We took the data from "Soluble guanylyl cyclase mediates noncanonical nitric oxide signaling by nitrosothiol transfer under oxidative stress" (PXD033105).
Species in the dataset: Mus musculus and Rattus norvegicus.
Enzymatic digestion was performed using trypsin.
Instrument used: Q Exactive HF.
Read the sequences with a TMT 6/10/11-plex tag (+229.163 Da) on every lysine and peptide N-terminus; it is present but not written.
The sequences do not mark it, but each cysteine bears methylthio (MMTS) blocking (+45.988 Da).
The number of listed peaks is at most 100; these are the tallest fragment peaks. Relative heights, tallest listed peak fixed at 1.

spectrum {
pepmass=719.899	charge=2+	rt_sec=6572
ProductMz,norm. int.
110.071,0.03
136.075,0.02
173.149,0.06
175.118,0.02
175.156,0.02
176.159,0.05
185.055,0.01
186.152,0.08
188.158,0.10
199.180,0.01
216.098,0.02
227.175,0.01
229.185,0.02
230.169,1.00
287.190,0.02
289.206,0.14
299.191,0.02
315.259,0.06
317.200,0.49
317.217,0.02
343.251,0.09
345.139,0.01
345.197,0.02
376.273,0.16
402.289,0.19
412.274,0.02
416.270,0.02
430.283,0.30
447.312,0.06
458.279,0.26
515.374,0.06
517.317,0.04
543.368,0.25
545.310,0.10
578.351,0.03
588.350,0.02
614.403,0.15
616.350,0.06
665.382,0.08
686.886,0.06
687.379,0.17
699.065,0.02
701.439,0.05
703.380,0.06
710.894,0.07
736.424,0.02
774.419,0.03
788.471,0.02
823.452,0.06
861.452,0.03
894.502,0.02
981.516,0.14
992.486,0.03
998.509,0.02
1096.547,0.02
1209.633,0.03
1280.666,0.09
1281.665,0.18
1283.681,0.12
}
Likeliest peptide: LDSASASMAK, confident, 99%
Chemical formula: C55[13C]8H109N13[15N]2O20S
Bonds covered: 9 of 9
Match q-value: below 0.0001
Taxon: Rattus norvegicus
Fragment assignments:
230.17,tag ion
315.26,a1
343.25,b1
376.27,y1
430.28,a2
447.31,y2
458.28,b2
517.32,a3
545.31,b3
578.35,y3
588.35,a4
616.35,b4
665.38,y4
703.38,b5
710.89,prec-H2O^2+
736.42,y5
774.42,b6
823.45,y6
861.45,b7
894.50,y7
981.52,y8
992.49,b8
1096.55,y9